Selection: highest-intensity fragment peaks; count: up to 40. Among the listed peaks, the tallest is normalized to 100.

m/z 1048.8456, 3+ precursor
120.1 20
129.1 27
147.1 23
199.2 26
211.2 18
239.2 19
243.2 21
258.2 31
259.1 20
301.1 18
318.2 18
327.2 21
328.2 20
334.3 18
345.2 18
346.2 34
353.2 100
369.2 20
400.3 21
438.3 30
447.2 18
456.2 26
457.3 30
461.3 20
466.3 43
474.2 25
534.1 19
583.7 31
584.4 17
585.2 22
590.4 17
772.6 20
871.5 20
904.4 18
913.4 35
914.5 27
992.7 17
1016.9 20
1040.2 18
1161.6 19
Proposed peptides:
1) QSEEQISM(ox)VILEAGAHQLLFNAEEDAQK [strong, 90%]
Mods: oxidation on M8 | Formula: C134H214N36O49S | Error: +2.2 ppm | Matched intensity: 41% | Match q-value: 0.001 | Order not shown by the fragments: Q1-E3, Q5-I10, L11-E12, A13-F20, N21-E23, A26-Q27
Peak identities: 147.1 [y1], 346.2 [y3], 461.3 [y4], 590.4 [y5], 904.4 [y8], 871.5 [y16^2+], 992.7 [y18^2+], 345.2 [b3], 474.2 [b4], 1161.6 [b10], 129.1 [y1-H2O], 1040.2 [y19-H2O^2+], 199.2 [b2-NH3], 327.2 [b3-H2O], 456.2 [b4-H2O], 457.3 [b4-NH3], 585.2 [b5-NH3], 120.1 [imm. F]

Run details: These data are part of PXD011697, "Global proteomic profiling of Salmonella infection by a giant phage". Conditions of this sample: organism: Salmonella enterica serovar Typhimurium; material: cells; medium: M9CA medium with glucose. Proteins were proteolysed with trypsin. The spectra were recorded on Orbitrap Fusion Lumos. MS2 resolution: low (0.5 m/z tolerance).